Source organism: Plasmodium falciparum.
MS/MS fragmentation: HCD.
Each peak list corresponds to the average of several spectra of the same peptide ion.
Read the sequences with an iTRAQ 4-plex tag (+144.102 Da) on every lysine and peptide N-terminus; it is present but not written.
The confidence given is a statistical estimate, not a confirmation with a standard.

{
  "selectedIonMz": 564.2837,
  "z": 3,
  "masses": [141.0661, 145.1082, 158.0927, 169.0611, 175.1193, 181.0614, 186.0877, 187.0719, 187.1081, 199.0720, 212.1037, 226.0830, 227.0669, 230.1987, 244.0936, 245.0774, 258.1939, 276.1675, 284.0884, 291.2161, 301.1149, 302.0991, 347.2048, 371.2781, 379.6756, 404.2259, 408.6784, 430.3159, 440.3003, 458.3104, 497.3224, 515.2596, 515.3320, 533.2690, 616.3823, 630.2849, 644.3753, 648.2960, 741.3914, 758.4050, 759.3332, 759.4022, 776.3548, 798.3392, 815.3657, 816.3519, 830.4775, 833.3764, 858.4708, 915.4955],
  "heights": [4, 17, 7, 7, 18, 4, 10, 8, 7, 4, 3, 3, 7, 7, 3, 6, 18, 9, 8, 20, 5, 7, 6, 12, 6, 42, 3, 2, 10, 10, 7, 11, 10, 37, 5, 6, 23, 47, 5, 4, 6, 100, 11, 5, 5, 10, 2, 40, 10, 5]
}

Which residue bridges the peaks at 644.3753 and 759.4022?
The observed gap, 115.0269, agrees with the residue mass of aspartate (D), 115.0269.

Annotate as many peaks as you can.
y1 at 175.12, y2 at 276.17, y3 at 347.20, y4 at 404.23, y5 at 533.27, y6 at 648.30, y7 at 776.35, y8 at 833.38, b1 at 258.19, b2 at 371.28, b3 at 458.31, b4 at 515.33, b5 at 644.38, b6 at 759.40, b7 at 858.47, b8 at 915.50, y1-17 at 158.09, y5-18 at 515.26, y6-18 at 630.28, y7-17 at 759.33, y7-18^2+ at 379.68, y8-18 at 815.37, y8-17 at 816.35, y8-17^2+ at 408.68, b3-18 at 440.30, b4-18 at 497.32, b6-18 at 741.39, a1 at 230.20, a3 at 430.32, a5 at 616.38, a7 at 830.48, int GE-18 at 169.06, int GQ at 186.09, int GE at 187.07, int ED-18 at 227.07, int QD at 244.09, int ED at 245.08, int GED-18 at 284.09, int GQD at 301.11, int GED at 302.10, whole tag at 145.11

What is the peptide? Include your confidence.
LLSGEDVGQDEGATR
Match confidence: confident

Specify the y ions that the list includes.
y1, y2, y3, y4, y5, y6, y7 and y8.